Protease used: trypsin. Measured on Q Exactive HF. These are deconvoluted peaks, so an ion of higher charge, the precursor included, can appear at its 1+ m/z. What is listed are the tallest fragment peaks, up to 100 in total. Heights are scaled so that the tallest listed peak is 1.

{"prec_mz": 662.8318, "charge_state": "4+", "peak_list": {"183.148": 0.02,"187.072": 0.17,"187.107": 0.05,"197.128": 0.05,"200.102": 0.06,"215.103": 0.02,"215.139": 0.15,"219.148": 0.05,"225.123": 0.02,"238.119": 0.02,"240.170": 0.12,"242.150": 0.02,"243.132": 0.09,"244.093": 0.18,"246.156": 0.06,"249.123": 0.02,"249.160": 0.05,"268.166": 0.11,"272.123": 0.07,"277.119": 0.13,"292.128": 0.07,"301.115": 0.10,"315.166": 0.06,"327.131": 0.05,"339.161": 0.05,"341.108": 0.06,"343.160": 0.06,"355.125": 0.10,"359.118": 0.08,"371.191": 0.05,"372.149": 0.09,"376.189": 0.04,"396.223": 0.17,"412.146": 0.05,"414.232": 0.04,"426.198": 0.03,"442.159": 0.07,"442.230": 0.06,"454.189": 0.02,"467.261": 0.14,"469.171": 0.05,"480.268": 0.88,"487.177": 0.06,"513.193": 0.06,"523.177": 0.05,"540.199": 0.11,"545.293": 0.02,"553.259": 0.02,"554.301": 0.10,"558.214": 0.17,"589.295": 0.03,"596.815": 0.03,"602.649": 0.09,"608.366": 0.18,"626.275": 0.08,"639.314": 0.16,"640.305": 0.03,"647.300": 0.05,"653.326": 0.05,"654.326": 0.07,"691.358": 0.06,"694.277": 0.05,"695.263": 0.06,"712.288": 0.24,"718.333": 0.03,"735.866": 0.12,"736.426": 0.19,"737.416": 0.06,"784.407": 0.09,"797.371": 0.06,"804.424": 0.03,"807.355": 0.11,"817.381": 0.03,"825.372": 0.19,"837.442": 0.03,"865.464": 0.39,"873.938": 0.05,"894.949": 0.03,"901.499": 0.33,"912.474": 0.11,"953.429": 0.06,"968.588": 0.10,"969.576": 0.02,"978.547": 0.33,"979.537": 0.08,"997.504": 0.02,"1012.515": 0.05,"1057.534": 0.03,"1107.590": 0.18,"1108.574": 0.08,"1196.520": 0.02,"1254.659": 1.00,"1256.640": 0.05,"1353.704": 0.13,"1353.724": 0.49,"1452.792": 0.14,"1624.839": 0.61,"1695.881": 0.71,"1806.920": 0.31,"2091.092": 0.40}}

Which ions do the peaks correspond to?
b2 = 187.072 | internal-DV-CO = 187.107 | internal-QA = 200.102 | internal-DV = 215.103 | internal-EI-CO = 215.139 | internal-EI-H2O = 225.123 | internal-IQ = 242.150 | internal-EI = 243.132 | b3 = 244.093 | y2 = 246.156 | internal-FE-CO = 249.123 | internal-PGI = 268.166 | internal-GDV = 272.123 | internal-FE = 277.119 | internal-GDQ = 301.115 | b4-H2O = 341.108 | internal-AGDV = 343.160 | b4 = 359.118 | internal-IEQ = 371.191 | internal-GDQA = 372.149 | internal-VFE = 376.189 | internal-PGIQ = 396.223 | internal-PGIQA = 467.261 | b5-H2O = 469.171 | y4 = 480.268 | b5 = 487.177 | b6-H2O = 540.199 | y9-H2O(2+) = 545.293 | y9(2+) = 554.301 | b6 = 558.214 | y5 = 608.366 | b8-H2O = 694.277 | b8-NH3 = 695.263 | b8 = 712.288 | y6 = 736.426 | y13(2+) = 784.407 | b9-H2O = 807.355 | b9 = 825.372 | y7 = 865.464 | y16(2+) = 912.474 | b10 = 953.429 | y8 = 978.547 | y9 = 1107.590 | b13 = 1196.520 | y10 = 1254.659 | y11 = 1353.724 | y12 = 1452.792 | y14 = 1624.839 | y15 = 1695.881 | y16-NH3 = 1806.920 | y19 = 2091.092

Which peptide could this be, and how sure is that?
GEGDQAPGIQAGDVVFEIEQKPHAR - 99%